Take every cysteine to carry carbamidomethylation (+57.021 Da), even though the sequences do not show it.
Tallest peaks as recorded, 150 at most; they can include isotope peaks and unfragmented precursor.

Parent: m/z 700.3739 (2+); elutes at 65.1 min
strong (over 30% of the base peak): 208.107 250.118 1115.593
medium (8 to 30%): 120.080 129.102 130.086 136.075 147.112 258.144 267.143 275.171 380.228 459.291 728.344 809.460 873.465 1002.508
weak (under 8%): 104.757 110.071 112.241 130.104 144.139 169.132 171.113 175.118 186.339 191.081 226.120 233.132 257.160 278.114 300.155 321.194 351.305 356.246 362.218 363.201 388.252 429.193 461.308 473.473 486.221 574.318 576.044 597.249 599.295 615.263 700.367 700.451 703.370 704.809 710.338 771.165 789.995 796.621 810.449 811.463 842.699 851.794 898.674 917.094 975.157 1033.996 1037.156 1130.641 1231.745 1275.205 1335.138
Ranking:
#1 [+42.0106]-NKLEGLEDALQK (confidence 99%)
PTMs: acetylation on the N-terminus
Formula: C60H102N16O22
Calculated monoisotopic mass: 1398.7355 Da
Order not shown by the fragments: N1-K2, G5-E7
Peak annotations: 147.112 [y1] | 275.171 [y2] | 388.252 [y3] | 459.291 [y4] | 574.318 [y5] | 873.465 [y8] | 1002.508 [y9] | 1115.593 [y10] | 129.102 [y1-18] | 130.086 [y1-17] | 258.144 [y2-17] | 267.143 [b2-18] | 380.228 [b3-18] | 257.160 [a2] | 300.155 [LEG internal] | 130.104 [y1-18 M+1]

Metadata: The sample was taken from Homo sapiens. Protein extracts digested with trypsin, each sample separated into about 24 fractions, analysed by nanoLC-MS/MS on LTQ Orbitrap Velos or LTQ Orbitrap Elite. Proteolysis was carried out with trypsin. Fragmentation used: HCD.